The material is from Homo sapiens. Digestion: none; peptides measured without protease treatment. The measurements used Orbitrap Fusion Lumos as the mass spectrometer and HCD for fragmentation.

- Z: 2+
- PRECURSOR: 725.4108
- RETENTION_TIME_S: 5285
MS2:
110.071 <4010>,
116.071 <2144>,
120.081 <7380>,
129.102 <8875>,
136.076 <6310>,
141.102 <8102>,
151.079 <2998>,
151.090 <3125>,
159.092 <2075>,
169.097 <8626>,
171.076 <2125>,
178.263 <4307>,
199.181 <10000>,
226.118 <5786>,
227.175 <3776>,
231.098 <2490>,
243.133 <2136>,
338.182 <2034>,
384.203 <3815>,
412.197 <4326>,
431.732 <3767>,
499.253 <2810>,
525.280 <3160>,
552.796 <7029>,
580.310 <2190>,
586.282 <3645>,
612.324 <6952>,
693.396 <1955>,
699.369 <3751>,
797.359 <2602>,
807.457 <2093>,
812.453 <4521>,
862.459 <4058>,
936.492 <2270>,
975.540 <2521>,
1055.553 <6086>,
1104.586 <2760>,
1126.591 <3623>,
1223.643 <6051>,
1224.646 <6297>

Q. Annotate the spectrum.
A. a2 = 199.181, y11++ = 612.324, y11 isotope = 1224.646, y9 = 1055.553, y11 = 1223.643, internal PAG = 226.118, y7 = 812.453, internal PAGW = 412.197, H immonium = 110.071, b2 = 227.175, y6 = 699.369, y5 = 586.282, y10 = 1126.591, internal PAGWI = 525.280, y4 = 499.253, y2-H2O = 231.098, W immonium = 159.092, internal LSH = 338.182

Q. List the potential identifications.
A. LLPAGWILSHLET (very strong)

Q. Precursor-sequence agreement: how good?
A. The computed m/z is 725.4087; the error is therefore +3.0 ppm.

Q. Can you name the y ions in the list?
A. y4, y5, y6, y7, y9, y10 and y11.

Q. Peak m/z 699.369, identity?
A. The peak at m/z 699.369 is y6: the last 6 residues (LSHLET), charge 1+.

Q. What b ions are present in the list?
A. b2.